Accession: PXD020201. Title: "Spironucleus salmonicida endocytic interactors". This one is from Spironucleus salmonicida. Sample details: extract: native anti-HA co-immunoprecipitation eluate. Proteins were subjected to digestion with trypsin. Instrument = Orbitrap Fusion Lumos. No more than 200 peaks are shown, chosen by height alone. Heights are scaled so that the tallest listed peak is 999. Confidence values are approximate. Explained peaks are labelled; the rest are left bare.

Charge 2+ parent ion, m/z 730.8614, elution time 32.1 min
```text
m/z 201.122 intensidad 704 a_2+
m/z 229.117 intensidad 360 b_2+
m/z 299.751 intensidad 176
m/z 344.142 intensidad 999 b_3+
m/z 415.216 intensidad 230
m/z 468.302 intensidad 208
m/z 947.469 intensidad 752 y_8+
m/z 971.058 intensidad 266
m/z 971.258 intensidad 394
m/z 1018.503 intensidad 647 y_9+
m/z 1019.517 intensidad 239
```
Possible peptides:
  DIDVAGWNWGTVK - good
PTMs: none | Chemical formula: C67H97N17O20 | Monoisotopic mass: 1459.7096 Da | Explained intensity: 70% | Bonds covered: 4 of 12 | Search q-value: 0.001 | Protein: Nucleosome-binding factor SPN, POB3 subunit (SS50377_14079, V6LPC1) | Residues: 107-119 | Taxon: Spironucleus salmonicida | Order taken from the database: D1-I2, G6-K13